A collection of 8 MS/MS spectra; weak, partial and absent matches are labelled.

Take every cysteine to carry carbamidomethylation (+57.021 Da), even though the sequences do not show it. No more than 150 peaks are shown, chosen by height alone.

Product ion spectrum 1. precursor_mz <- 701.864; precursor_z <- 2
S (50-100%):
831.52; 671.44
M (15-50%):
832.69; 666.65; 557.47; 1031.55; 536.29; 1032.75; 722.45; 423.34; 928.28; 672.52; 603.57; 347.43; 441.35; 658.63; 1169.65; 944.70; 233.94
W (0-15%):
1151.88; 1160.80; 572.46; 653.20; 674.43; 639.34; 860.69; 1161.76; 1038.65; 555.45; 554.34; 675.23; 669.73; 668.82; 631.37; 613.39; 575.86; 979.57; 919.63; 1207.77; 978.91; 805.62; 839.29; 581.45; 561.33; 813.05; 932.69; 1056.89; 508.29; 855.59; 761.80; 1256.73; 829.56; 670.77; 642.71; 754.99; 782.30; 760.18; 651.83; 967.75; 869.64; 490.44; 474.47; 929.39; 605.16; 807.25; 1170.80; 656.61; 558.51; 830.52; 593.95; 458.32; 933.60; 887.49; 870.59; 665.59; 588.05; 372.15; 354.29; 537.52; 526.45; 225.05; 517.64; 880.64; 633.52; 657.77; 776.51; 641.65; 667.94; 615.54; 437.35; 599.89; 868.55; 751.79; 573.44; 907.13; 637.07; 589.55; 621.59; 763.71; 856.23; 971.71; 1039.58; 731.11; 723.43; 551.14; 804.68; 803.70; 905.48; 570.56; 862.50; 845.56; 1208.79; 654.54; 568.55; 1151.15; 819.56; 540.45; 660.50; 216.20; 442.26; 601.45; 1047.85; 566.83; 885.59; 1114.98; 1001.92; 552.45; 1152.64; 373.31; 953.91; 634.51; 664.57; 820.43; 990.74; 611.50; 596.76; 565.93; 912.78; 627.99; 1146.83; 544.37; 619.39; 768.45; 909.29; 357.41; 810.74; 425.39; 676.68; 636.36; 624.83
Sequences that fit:
#1 ELESLCNPIISK - very high, 99%
Assignments: [(347.43, "y3"), (354.29, "b3-H2O"), (441.35, "b4-H2O"), (442.26, "b4-H2O isotope"), (544.37, "a5"), (554.34, "b5-H2O"), (557.47, "y5"), (558.51, "y5 isotope"), (572.46, "b5"), (573.44, "b5 isotope"), (671.44, "y6"), (672.52, "y6 isotope"), (831.52, "y7"), (832.69, "y7 isotope"), (944.70, "y8"), (1031.55, "y9"), (1038.65, "b9-H2O"), (1160.80, "y10"), (1161.76, "y10 isotope"), (1169.65, "b10"), (1170.80, "b10 isotope"), (1256.73, "b11")]

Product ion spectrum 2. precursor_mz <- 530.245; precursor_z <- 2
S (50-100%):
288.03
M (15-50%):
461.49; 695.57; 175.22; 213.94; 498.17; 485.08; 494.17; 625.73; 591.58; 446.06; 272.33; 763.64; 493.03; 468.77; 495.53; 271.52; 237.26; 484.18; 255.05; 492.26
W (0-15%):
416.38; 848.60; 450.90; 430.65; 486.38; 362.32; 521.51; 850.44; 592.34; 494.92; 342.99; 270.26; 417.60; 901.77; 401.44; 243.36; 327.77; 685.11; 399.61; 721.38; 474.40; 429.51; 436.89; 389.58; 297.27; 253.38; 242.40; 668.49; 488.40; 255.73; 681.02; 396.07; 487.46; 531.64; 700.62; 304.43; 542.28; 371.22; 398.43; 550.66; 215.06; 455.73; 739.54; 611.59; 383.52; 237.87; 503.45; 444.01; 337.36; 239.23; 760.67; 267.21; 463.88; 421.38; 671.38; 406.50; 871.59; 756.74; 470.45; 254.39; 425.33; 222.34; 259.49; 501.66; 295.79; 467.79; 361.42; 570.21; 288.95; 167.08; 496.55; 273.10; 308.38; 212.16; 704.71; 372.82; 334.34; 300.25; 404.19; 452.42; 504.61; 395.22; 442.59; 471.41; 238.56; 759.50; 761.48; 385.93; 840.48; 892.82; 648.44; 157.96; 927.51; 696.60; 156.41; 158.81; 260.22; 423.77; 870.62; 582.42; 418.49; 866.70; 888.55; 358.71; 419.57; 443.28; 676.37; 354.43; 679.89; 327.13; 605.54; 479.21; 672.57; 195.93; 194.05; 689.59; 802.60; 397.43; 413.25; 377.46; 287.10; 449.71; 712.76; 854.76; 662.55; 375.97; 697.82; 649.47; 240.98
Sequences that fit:
#1 TWT[+79.9663]RM[+15.9949]IR - high, 85%
#2 T[+79.9663]WTRM[+15.9949]IR - very low, 10%
Positional isomers that this scan does not fully resolve.
Assignments under the best match: [(175.22, "y1"), (260.22, "a2"), (270.26, "b2-H2O or y2-H2O"), (288.03, "b2 or y2"), (371.22, "b3-H3PO4"), (521.51, "precursor-H2O++")]

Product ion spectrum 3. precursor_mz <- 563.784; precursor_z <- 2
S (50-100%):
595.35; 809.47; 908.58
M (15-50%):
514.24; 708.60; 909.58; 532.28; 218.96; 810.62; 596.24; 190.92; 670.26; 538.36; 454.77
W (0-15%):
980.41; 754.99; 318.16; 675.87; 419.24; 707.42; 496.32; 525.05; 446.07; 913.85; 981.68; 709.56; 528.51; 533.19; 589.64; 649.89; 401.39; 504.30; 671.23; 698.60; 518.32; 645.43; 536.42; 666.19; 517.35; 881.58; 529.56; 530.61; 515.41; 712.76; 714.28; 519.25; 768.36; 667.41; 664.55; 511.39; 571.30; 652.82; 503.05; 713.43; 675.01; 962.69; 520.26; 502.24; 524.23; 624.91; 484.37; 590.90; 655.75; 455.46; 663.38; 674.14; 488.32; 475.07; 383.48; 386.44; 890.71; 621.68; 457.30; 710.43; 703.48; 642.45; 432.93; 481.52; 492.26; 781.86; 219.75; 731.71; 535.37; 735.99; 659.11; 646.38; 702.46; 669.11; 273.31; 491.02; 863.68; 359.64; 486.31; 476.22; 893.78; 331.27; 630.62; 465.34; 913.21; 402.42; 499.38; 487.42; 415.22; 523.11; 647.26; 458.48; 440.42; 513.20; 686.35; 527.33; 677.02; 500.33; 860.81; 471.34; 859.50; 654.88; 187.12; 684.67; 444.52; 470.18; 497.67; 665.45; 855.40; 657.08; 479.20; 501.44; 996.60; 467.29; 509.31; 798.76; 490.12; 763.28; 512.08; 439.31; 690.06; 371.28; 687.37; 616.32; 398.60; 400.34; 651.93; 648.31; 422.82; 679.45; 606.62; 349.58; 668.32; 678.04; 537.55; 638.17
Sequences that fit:
#1 M[+15.9949]AVTPVLT[+79.9663]AK - high, 90%
#2 M[+15.9949]AVT[+79.9663]PVLTAK - very low, 10%
Positional isomers that this scan does not fully resolve.
Assignments under the best match: [(218.96, "b2"), (318.16, "b3"), (419.24, "b4"), (454.77, "y8++"), (708.60, "y6"), (709.56, "y6 isotope"), (809.47, "y7"), (908.58, "y8"), (980.41, "b9")]

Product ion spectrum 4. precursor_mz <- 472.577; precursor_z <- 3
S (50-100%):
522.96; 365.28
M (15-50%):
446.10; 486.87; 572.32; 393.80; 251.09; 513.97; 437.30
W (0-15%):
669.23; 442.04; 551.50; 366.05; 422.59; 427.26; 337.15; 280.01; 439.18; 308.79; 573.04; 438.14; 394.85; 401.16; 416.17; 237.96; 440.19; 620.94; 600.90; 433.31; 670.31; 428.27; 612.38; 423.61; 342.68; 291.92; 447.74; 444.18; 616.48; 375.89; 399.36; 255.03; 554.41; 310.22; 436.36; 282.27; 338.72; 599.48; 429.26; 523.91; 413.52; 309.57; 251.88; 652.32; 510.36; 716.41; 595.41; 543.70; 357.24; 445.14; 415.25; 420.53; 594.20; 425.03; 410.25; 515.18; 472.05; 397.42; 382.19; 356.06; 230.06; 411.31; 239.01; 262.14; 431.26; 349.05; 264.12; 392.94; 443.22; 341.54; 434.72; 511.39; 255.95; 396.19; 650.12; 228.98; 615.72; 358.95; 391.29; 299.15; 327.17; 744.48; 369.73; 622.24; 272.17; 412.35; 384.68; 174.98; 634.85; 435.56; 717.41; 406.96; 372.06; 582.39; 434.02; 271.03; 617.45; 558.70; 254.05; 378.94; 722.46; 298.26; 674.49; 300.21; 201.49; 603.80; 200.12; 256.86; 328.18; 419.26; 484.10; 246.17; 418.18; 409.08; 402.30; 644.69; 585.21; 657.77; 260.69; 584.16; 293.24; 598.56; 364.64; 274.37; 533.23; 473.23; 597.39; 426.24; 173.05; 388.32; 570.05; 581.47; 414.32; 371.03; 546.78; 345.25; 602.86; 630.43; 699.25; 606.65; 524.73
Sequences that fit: none found

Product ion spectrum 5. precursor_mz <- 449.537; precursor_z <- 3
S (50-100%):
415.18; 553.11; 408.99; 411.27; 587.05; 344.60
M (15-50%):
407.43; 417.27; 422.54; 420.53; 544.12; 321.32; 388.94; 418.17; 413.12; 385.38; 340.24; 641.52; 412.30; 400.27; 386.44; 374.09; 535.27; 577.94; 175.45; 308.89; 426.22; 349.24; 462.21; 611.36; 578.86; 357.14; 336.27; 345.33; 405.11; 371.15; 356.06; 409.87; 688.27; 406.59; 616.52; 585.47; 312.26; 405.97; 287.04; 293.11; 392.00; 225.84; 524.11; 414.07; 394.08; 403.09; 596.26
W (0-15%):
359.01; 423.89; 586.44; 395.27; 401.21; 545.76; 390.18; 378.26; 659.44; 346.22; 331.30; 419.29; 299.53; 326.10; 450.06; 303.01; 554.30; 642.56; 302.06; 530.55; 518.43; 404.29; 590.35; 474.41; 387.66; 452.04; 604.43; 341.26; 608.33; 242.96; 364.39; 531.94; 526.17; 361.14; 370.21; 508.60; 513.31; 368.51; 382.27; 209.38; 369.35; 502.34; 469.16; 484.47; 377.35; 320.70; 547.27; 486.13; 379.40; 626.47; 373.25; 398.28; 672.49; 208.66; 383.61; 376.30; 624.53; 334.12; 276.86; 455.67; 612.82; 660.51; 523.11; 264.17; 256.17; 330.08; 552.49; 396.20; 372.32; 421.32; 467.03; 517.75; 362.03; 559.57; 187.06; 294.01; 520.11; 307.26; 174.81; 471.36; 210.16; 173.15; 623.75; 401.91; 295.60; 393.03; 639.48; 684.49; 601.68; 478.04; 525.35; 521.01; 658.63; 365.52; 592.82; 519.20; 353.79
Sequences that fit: unidentified

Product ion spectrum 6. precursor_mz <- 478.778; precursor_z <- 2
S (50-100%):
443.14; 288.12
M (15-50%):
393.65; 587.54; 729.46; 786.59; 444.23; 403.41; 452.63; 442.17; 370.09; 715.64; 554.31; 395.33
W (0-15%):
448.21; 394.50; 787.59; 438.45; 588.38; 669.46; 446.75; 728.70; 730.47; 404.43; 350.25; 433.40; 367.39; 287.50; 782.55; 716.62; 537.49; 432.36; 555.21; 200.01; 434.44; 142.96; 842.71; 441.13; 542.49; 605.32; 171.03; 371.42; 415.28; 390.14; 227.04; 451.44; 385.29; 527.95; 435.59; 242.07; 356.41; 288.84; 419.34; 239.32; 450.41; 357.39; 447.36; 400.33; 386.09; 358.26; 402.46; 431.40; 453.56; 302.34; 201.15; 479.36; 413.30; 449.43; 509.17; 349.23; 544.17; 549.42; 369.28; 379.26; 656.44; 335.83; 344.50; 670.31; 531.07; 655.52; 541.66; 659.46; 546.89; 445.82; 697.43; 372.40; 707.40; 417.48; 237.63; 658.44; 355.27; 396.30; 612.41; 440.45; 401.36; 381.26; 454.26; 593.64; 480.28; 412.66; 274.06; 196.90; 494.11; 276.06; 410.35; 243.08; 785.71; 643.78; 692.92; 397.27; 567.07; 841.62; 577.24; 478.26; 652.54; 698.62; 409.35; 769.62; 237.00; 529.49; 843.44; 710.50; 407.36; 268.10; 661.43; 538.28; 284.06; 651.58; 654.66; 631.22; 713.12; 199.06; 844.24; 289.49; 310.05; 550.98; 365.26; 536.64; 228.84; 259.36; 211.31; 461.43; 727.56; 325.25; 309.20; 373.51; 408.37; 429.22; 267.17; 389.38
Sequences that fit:
#1 K[+42.0106]AQEK[+42.0106]LR - high, 90%
Assignments: [(288.12, "y2"), (370.09, "b3"), (393.65, "y6++"), (587.54, "y4"), (588.38, "y4 isotope"), (669.46, "b5"), (670.31, "b5 isotope"), (715.64, "y5"), (716.62, "y5 isotope"), (782.55, "b6"), (786.59, "y6"), (787.59, "y6 isotope")]

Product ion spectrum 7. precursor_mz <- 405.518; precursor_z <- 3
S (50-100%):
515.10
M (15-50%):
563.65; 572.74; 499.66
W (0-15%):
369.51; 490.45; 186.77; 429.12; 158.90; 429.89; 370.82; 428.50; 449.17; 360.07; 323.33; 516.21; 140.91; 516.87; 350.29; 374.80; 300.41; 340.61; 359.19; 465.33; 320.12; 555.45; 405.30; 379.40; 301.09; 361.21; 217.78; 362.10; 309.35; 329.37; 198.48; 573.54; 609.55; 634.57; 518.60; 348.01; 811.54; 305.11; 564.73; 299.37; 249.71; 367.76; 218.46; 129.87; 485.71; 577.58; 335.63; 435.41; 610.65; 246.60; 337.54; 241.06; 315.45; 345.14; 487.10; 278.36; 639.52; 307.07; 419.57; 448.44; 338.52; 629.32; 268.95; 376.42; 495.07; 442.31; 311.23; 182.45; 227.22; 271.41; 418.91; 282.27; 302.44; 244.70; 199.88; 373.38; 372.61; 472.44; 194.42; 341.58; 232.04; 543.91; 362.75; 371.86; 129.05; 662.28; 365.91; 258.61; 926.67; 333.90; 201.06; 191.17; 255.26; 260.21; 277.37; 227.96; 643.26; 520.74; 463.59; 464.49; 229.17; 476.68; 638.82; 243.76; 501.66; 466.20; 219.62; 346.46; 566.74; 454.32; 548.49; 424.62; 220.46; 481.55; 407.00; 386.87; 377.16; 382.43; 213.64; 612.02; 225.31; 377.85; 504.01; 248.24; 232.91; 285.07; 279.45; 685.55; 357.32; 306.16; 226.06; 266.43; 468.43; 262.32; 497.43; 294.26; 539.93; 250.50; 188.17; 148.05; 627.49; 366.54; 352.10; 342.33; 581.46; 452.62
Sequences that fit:
#1 EGLCT[+79.9663]GRK[+42.0106]K[+42.0106] isolated at M+2 - moderate, 75%
Assignments: [(158.90, "a2"), (186.77, "b2"), (359.19, "y2"), (515.10, "y3"), (516.21, "y3 isotope")]

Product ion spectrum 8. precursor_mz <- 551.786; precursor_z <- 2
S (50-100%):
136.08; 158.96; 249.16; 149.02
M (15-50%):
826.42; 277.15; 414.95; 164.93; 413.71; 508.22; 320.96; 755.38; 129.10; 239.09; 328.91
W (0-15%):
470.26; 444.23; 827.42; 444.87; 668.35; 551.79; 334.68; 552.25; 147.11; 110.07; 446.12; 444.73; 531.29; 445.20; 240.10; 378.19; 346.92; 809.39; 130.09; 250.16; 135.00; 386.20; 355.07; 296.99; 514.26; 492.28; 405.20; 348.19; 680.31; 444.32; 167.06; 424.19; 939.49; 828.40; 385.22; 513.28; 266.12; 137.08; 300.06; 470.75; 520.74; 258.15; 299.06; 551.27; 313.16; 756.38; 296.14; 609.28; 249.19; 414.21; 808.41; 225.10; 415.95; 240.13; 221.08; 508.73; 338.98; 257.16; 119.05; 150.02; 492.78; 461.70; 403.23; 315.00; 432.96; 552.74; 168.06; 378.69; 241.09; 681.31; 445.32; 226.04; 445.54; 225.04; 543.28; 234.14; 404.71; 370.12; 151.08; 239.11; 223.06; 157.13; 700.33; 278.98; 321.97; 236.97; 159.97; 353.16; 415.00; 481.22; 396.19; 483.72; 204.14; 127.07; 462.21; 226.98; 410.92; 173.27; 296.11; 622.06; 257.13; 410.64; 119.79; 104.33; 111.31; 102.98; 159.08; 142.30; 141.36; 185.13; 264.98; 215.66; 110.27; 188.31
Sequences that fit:
#1 EM[+15.9949]ASHKQKK - very high, 99%
Assignments: [(110.07, "imm. H"), (129.10, "y1-H2O"), (147.11, "y1"), (249.16, "a2"), (257.16, "y2-H2O"), (258.15, "y2-NH3"), (277.15, "b2"), (334.68, "y5++"), (378.19, "y6++"), (385.22, "y3-H2O"), (386.20, "y3-NH3"), (403.23, "y3"), (413.71, "y7++"), (514.26, "y4-NH3"), (531.29, "y4"), (668.35, "y5"), (700.33, "b6"), (755.38, "y6"), (756.38, "y6 isotope"), (808.41, "y7-H2O"), (809.39, "y7-NH3"), (826.42, "y7"), (827.42, "y7 isotope")]

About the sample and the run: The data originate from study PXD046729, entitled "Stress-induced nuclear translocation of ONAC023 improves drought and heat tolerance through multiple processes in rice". Organism: Oryza sativa. The study asks how the rice NAC transcription factor ONAC023 is moved into the nucleus under drought and heat stress. Anti-FLAG immunoprecipitation followed by mass spectrometry was done on seedlings of a line overexpressing FLAG-tagged ONAC023 and on wild-type seedlings, after drought or heat stress, in two repeats, to find interacting proteins. Instrument = LTQ Orbitrap Velos. Expect fragment mass errors of up to 0.5 m/z.